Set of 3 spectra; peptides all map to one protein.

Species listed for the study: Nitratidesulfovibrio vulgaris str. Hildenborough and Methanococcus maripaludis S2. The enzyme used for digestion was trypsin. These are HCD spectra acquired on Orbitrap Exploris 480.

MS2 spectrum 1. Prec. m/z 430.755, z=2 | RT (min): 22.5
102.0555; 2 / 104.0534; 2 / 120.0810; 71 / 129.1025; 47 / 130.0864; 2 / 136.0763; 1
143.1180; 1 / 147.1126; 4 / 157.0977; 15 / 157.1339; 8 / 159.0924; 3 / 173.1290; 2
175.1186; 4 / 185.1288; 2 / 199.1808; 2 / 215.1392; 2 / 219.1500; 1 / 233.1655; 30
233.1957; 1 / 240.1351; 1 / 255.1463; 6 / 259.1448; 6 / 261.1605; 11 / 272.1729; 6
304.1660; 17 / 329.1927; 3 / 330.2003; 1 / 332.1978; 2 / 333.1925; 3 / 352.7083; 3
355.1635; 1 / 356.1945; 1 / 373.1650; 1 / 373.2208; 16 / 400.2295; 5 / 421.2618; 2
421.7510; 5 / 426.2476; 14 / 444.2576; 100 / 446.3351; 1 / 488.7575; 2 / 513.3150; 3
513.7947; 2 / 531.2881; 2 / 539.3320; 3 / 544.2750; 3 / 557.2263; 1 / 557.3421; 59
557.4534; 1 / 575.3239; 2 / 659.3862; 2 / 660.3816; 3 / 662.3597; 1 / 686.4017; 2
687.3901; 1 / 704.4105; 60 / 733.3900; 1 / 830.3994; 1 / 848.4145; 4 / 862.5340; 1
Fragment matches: 120.0810 (imm(F)), 129.1025 (a2), 157.0977 (b2), 157.1339 (internal-LA-28), 175.1186 (y1), 185.1288 (internal-LA), 233.1655 (internal-FL-28), 255.1463 (y2-17), 261.1605 (internal-FL), 272.1729 (y2), 304.1660 (b3), 332.1978 (internal-FLA), 352.7083 (y6^2), 356.1945 (y3-17), 373.2208 (y3), 421.7510 (prec-18^2), 426.2476 (y4-18), 444.2576 (y4), 539.3320 (y5-18), 557.3421 (y5), 686.4017 (y6-18), 687.3901 (y6-17), 704.4105 (y6)
Shortlist:
#1 GVFLATPR, probability 99%

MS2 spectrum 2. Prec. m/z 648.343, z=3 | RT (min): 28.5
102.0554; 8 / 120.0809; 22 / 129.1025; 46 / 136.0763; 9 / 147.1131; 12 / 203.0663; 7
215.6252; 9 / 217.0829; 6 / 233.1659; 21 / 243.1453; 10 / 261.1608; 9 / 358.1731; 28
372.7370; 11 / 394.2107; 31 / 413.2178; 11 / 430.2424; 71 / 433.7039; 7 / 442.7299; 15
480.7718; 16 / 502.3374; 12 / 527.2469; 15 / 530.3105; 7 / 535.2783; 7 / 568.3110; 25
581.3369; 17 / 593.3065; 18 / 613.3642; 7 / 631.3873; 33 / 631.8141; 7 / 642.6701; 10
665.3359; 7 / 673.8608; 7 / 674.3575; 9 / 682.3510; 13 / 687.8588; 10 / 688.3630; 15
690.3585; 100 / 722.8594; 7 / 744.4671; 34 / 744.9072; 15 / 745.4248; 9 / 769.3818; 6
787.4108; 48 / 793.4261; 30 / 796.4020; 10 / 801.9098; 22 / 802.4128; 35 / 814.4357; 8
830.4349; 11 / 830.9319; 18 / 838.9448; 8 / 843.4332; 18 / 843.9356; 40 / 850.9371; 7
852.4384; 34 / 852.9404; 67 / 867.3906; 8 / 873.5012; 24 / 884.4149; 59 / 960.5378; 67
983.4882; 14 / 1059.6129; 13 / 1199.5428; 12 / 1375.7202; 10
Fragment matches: 102.0554 (imm(E)), 129.1025 (y1-18), 147.1131 (y1), 203.0663 (internal-SD), 217.0829 (internal-SE), 243.1453 (b2), 358.1731 (b3), 372.7370 (y6^2), 433.7039 (b8-18^2), 480.7718 (y8^2), 502.3374 (y4), 527.2469 (b10-17^2), 530.3105 (y9^2), 568.3110 (b5), 613.3642 (y5-18), 631.3873 (y5), 642.6701 (prec-17^3), 665.3359 (b6-17), 682.3510 (b6), 688.3630 (y12^2), 744.4671 (y6), 744.9072 (y13^2), 769.3818 (b7), 793.4261 (y14^2), 850.9371 (y15^2), 867.3906 (b8-17), 873.5012 (y7), 884.4149 (b8), 960.5378 (y8), 983.4882 (b9), 1059.6129 (y9), 1199.5428 (b11), 1375.7202 (y12)
Shortlist:
#1 KNDPLNSDVSEIENKLK, probability 99%
Further peaks fit a co-eluting peptide: FLDDEKRPPYIIDTPPPYPTGR/4 at m/z 647.59, with 261.1608 (b2), 430.2424 (y4), 593.3065 (y5), 690.3585 (y6), 787.4108 (y7)

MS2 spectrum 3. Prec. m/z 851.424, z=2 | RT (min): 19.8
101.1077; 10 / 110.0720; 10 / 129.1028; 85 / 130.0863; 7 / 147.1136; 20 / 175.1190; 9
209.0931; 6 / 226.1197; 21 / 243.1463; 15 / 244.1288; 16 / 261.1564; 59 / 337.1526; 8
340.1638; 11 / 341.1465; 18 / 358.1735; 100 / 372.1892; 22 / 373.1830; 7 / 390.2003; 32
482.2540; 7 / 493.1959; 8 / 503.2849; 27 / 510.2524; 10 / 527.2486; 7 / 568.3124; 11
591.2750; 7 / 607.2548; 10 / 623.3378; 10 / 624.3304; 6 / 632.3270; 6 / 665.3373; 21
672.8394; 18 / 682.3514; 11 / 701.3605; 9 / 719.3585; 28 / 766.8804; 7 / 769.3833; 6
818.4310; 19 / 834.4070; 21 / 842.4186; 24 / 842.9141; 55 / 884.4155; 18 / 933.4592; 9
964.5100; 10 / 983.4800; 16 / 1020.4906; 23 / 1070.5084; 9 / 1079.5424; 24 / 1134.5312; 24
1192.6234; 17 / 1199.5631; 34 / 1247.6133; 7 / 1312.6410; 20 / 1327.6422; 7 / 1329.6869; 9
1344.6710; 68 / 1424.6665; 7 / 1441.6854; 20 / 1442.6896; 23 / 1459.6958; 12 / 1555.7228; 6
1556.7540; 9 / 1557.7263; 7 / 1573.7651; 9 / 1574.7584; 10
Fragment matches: 101.1077 (a1), 129.1028 (y1-18), 130.0863 (y1-17), 147.1136 (y1), 226.1197 (b2-17), 243.1463 (b2), 244.1288 (y2-17), 261.1564 (y2), 340.1638 (b3-18), 341.1465 (b3-17), 358.1735 (b3), 372.1892 (y3-18), 390.2003 (y3), 503.2849 (y4), 527.2486 (b10-17^2), 568.3124 (b5), 591.2750 (b11-18^2), 632.3270 (y5), 672.8394 (y12^2), 682.3514 (b6), 719.3585 (y6), 769.3833 (b7), 818.4310 (y7), 842.4186 (prec-18^2), 842.9141 (prec-17^2), 884.4155 (b8), 933.4592 (y8), 983.4800 (b9), 1020.4906 (y9), 1070.5084 (b10), 1134.5312 (y10), 1199.5631 (b11), 1247.6133 (y11), 1312.6410 (b12), 1327.6422 (y12-17), 1344.6710 (y12), 1424.6665 (b13-17), 1441.6854 (b13), 1442.6896 (b13 iso1), 1459.6958 (y13), 1555.7228 (b14)
Shortlist:
#1 KNDPLNSDVSEIENK, probability 99%

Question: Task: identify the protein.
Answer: Polyamine aminopropyltransferase (speE, Q6LWX0, Methanococcus maripaludis).

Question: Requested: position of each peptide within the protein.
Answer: KNDPLNSDVSEIENK (239-253), KNDPLNSDVSEIENKLK (239-255), GVFLATPR (269-276).

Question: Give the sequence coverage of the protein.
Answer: 9% of the sequence (25 out of 280 residues).